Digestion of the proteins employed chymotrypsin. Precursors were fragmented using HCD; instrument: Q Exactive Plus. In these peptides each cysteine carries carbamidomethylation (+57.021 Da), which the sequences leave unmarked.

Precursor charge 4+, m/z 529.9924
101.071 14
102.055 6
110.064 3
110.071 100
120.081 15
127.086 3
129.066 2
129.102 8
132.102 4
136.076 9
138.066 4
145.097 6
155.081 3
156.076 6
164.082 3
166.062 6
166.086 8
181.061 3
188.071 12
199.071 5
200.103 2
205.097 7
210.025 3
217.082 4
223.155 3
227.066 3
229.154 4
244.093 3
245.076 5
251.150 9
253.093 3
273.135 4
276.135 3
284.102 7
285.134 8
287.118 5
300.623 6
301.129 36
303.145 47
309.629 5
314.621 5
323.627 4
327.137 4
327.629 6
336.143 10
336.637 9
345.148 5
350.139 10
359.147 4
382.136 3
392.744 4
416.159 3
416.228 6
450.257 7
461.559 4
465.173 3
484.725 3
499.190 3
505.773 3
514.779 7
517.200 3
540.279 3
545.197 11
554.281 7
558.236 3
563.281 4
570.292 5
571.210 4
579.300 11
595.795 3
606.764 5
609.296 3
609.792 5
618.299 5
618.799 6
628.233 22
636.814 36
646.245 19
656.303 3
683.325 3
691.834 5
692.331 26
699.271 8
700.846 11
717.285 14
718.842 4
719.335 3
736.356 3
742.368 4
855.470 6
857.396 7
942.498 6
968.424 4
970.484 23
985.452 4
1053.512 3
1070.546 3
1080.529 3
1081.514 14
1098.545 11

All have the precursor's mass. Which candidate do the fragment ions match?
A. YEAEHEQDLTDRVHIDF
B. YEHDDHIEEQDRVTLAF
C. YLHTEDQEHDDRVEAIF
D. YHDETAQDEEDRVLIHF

Answer: D (YHDETAQDEEDRVLIHF).

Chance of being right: 99%
Annotated peaks:
* 101.071 = Q immonium
* 102.055 = E immonium
* 110.071 = H immonium
* 120.081 = F immonium
* 136.076 = Y immonium
* 166.086 = y1
* 200.103 = int. AQ
* 217.082 = int. DE-CO
* 223.155 = int. IH-CO
* 227.066 = int. DE-H2O
* 244.093 = int. QD
* 245.076 = int. DE
* 251.150 = int. IH
* 253.093 = int. HD
* 273.135 = a2
* 285.134 = y2-H2O
* 301.129 = b2
* 303.145 = y2
* 314.621 = b5-H2O++
* 323.627 = b5++
* 350.139 = b6-H2O++
* 359.147 = b6++
* 382.136 = int. HDE
* 392.744 = y6++
* 416.159 = b3
* 416.228 = y3
* 450.257 = y7++
* 505.773 = y8-H2O++
* 514.779 = y8++
* 517.200 = a4
* 545.197 = b4
* 570.292 = y9-H2O++
* 579.300 = y9++
* 628.233 = b5-H2O
* 636.814 = y10++
* 646.245 = b5
* 691.834 = y11-H2O++
* 692.331 = y11-NH3++
* 699.271 = b6-H2O
* 700.846 = y11++
* 717.285 = b6
* 736.356 = y12++